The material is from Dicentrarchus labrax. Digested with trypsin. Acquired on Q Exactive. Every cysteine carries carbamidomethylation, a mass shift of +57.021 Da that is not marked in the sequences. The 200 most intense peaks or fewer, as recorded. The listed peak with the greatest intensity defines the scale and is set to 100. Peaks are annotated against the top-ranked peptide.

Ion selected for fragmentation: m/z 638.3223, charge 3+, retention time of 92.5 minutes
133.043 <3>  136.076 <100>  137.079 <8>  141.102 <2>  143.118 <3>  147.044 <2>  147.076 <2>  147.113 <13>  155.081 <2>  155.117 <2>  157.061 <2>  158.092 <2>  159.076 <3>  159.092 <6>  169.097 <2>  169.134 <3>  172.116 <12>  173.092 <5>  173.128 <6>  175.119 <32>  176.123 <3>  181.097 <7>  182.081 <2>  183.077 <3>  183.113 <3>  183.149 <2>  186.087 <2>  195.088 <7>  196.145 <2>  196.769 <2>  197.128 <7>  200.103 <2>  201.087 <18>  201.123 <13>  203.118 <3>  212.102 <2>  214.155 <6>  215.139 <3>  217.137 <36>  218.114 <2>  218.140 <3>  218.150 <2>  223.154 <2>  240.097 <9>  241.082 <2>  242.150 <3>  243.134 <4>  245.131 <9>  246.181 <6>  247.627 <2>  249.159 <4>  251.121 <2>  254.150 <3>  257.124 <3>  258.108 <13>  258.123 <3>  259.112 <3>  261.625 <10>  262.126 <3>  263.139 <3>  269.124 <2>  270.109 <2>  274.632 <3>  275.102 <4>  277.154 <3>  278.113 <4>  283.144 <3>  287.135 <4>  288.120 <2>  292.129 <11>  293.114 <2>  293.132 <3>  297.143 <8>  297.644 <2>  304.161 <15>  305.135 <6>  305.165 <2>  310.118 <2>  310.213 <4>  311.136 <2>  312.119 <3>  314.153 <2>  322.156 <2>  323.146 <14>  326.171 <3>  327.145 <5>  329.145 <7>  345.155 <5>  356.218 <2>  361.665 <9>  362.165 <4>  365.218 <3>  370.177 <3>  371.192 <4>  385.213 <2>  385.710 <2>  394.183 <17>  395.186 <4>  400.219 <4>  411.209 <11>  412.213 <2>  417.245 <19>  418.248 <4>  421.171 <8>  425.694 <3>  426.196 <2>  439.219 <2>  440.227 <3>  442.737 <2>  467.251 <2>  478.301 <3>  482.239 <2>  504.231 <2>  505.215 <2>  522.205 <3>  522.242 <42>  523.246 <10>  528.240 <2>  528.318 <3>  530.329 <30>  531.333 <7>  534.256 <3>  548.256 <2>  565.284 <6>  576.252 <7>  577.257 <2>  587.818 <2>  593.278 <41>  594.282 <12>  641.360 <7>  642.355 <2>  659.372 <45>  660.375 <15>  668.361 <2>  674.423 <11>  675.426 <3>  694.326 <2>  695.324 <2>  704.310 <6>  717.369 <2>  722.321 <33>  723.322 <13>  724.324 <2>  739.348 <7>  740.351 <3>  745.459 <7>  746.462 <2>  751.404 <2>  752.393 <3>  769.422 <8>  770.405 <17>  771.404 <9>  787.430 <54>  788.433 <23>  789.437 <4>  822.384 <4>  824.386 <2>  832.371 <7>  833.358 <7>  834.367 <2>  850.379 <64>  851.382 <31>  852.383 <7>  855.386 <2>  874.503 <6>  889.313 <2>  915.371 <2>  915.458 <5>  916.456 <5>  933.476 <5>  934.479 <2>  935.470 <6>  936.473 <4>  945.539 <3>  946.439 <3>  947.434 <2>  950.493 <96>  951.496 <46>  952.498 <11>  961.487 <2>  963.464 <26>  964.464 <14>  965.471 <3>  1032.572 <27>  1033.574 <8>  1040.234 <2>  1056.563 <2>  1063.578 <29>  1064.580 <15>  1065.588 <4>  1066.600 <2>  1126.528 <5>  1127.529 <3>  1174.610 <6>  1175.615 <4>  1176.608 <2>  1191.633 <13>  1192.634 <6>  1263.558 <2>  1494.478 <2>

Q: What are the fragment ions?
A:
175.12: y1
304.16: y2
417.25: y3
530.33: y4
659.37: y5
787.43: y6
950.49: y7
1063.58: y8
1191.63: y9
195.09: b2
323.15: b3
394.18: b4
522.24: b5
261.63: b5²⁺
593.28: b6
297.14: b6²⁺
722.32: b7
361.67: b7²⁺
850.38: b8
425.69: b8²⁺
963.46: b9
482.24: b9²⁺
1126.53: b10
158.09: y1-NH3
287.14: y2-NH3
400.22: y3-NH3
641.36: y5-H2O
769.42: y6-H2O
770.41: y6-NH3
385.21: y6-H2O²⁺
933.48: y7-NH3
1174.61: y9-NH3
305.14: b3-H2O
504.23: b5-H2O
505.22: b5-NH3
576.25: b6-NH3
704.31: b7-H2O
832.37: b8-H2O
833.36: b8-NH3
946.44: b9-NH3
565.28: a6
694.33: a7
822.38: a8
935.47: a9
173.09: AE-CO internal
183.08: AE-H2O internal
186.09: GQ internal
200.10: QA internal
201.09: AE internal
214.16: QI-CO internal
215.14: EL-CO internal
240.10: EQ-H2O internal
242.15: QI internal
243.13: EL internal
249.16: IY-CO internal
257.12: GQA internal
258.11: EQ internal
277.15: IY internal
292.13: YQ internal
311.14: QAE-H2O internal
329.15: QAE internal
356.22: ELL internal
371.19: EQI internal
421.17: YQE internal
534.26: EQIY internal
136.08: Imm-Y
137.08: Imm-Y isotope
176.12: y1 isotope
259.11: EQ internal isotope
262.13: b5²⁺ isotope
293.13: YQ internal isotope
297.64: b6²⁺ isotope
305.17: y2 isotope
362.17: b7²⁺ isotope
395.19: b4 isotope
418.25: y3 isotope
426.20: b8²⁺ isotope
523.25: b5 isotope
531.33: y4 isotope
577.26: b6-NH3 isotope
594.28: b6 isotope
660.38: y5 isotope
695.32: a7 isotope
723.32: b7 isotope
724.32: b7 2nd isotope
771.40: y6-NH3 isotope
788.43: y6 isotope
789.44: y6 2nd isotope
834.37: b8-NH3 isotope
851.38: b8 isotope
852.38: b8 2nd isotope
934.48: y7-NH3 isotope
936.47: a9 isotope
947.43: b9-NH3 isotope
951.50: y7 isotope
952.50: y7 2nd isotope
964.46: b9 isotope
965.47: b9 2nd isotope
1064.58: y8 isotope
1065.59: y8 2nd isotope
1066.60: y8 3rd isotope
1127.53: b10 isotope
1175.62: y9-NH3 isotope
1192.63: y9 isotope

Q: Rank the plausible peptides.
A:
  HGQAQAEQIYQELLER	near certain

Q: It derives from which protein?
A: Interferon-induced protein with tetratricopeptide repeats 1-like (A0A8C4E7B8), residues 344 to 359.